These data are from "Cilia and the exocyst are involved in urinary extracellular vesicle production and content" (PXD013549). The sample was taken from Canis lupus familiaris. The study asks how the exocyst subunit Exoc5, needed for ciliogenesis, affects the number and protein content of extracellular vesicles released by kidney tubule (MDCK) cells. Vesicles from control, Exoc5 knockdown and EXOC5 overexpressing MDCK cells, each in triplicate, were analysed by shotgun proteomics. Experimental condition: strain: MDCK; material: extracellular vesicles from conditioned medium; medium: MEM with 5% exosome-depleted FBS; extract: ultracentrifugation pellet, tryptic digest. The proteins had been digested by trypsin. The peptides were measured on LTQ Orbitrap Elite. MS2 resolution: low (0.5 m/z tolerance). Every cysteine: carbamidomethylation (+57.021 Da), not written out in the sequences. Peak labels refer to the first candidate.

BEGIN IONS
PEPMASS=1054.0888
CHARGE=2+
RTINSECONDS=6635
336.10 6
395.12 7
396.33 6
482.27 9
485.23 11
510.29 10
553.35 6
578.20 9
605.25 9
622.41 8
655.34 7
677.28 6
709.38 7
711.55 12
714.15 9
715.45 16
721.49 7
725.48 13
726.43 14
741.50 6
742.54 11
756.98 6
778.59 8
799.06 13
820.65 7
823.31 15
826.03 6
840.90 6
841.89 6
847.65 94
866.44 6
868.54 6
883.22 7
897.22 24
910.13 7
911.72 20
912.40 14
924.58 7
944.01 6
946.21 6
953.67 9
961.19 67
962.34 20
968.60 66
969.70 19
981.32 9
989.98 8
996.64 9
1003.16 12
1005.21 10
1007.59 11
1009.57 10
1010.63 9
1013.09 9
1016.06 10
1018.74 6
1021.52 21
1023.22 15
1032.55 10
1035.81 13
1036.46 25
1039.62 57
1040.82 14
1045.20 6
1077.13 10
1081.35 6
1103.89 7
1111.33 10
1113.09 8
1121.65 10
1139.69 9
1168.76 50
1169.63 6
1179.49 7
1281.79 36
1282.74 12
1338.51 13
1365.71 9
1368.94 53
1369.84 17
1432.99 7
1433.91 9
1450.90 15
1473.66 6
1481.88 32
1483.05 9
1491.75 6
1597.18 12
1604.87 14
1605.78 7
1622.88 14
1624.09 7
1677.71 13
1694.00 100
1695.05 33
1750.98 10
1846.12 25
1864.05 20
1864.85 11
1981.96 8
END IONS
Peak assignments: y7 at 742.54, y9 at 968.60, y10 at 1039.62, y11 at 1168.76, y12 at 1281.79, y13 at 1368.94, y14 at 1481.88, y14++ at 741.50, y15++ at 799.06, y16 at 1694.00, y16++ at 847.65, y17++ at 883.22, y18++ at 911.72, y19++ at 961.19, b12 at 1139.69, b14 at 1365.71, b17 at 1622.88, b18 at 1750.98, b19 at 1864.05, b20++ at 981.32, y7-NH3 at 725.48, b8-H2O at 721.49, b12-H2O at 1121.65, b16-H2O at 1491.75, b17-H2O at 1604.87, b19-H2O at 1846.12, precursor-H2O++ at 1045.20, y9 iso1 at 969.70, y10 iso1 at 1040.82, y11 iso1 at 1169.63, y12 iso1 at 1282.74, y13 iso1 at 1369.84, y14 iso1 at 1483.05, b17-H2O iso1 at 1605.78, y16 iso1 at 1695.05, b19 iso1 at 1864.85
Sequences that fit: {"VSVGAPDLSLEAPEGSIKLPK": "almost certain, 99%"}
Modified residues: none | Theoretical neutral mass: 2106.1572 Da | Backbone bonds with an ion: 16 of 20 | Protein: AHNAK nucleoprotein (AHNAK, A0A8C0MJ24) | Organism: Canis lupus | Order not fixed by the main ion series: V1-S2, P13-E14, G15-I17